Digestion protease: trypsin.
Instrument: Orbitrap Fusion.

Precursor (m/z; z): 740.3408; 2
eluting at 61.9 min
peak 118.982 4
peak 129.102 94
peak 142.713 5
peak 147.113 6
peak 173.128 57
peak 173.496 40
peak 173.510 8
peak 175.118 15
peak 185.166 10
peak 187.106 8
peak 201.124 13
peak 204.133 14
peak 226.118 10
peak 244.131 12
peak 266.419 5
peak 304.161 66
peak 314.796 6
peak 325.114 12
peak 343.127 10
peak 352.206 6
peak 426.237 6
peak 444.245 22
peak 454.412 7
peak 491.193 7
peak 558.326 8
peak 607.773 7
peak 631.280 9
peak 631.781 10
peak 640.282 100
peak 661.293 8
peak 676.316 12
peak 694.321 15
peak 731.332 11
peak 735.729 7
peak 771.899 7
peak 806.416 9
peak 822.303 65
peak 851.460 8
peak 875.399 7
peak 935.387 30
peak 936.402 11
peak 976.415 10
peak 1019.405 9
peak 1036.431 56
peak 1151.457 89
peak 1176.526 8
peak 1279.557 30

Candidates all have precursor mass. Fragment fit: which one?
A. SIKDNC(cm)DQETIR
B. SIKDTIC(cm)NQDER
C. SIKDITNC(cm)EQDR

Selected: B, SIKDTIC(cm)NQDER. In terms of matched b and y ions, the counts are 7 for A, 12 for B and 8 for C.

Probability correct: 99%
Identified fragments: 640.282 y10 2+, 1151.457 y9, 304.161 y2, 822.303 y6, 173.128 a2, 1036.431 y8, 935.387 y7, 1279.557 y10, 444.245 b4, 175.118 y1, 201.124 b2, 244.131 int(KD), 731.332 prec-H2O 2+, 631.781 y10-H2O 2+ 13C, 631.280 y10-H2O 2+, 1019.405 y8-NH3, 661.293 y5, 1176.526 b10, 426.237 b4-H2O